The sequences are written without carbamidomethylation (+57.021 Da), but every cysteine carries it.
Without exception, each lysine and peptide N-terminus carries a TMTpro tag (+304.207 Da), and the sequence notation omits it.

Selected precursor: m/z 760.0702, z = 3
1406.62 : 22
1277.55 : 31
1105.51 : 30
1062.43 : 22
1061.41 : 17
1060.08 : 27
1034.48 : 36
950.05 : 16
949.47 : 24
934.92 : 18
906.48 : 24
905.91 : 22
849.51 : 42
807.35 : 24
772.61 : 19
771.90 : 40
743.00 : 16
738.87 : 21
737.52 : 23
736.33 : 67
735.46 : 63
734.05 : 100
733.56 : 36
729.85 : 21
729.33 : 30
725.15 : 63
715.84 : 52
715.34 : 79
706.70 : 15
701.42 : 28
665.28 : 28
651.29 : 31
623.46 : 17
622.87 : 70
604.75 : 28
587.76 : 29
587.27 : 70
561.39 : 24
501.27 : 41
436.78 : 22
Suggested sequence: AVFLHEGDAGQIAANYAAR
Probability: 0.99
Could also be: none found
Mods: only the fixed ones | Molecular formula: C95[13C]7H157N27[15N]2O30 | Share of listed intensity explained: 53% | Backbone bonds with an ion: 9 of 18 | Taxon: Streptomyces formicae | Measured neutral mass: 2277.189 Da
Annotation: b11++ = 715.34 | b9++ = 622.87 | b8++ = 587.27 | y7 = 736.33 | b4 = 735.46 | y8 = 849.51 | b6++ = 501.27 | b12++ = 771.90 | y10 = 1034.48 | y13 = 1277.55 | b10++ = 651.29 | y11 = 1105.51 | y6 = 665.28 | b13++ = 807.35 | y7 M+1 = 737.52 | b5++ = 436.78 | y14 = 1406.62 | y15++ = 772.61

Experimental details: Organism(s): Streptomyces formicae. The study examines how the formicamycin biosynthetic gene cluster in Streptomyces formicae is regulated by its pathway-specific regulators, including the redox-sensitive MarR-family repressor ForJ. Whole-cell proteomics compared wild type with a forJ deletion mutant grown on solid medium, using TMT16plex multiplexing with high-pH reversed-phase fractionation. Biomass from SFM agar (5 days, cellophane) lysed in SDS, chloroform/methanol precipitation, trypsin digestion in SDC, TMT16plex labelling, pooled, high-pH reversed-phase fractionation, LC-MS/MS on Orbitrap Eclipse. Sample conditions: material: whole-cell biomass; medium: SFM agar; time: 5 days growth. Cleaved with trypsin. Run on Orbitrap Eclipse, fragmented with CID. MS2 resolution: low (0.5 m/z tolerance).